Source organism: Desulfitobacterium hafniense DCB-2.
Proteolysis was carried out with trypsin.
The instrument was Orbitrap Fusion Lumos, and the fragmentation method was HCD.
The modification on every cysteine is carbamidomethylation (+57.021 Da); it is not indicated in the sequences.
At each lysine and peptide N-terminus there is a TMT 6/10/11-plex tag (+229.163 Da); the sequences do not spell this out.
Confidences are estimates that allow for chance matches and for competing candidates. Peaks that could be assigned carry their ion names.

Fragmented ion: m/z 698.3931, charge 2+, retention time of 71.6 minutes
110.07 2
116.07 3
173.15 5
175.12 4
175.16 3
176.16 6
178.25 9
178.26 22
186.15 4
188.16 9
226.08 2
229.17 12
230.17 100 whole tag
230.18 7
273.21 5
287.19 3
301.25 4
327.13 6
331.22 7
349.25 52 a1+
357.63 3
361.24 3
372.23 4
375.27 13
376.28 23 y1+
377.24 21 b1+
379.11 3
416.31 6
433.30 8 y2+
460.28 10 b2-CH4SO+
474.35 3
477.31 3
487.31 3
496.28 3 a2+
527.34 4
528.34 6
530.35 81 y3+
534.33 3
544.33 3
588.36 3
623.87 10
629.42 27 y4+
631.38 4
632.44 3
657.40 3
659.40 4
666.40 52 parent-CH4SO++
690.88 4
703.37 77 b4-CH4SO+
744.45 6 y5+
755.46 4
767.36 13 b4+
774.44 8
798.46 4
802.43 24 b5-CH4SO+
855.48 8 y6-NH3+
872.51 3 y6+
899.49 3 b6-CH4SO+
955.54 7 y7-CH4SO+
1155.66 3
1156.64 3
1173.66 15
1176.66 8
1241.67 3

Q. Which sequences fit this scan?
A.
1. FM(+15.99)QDVPGK: high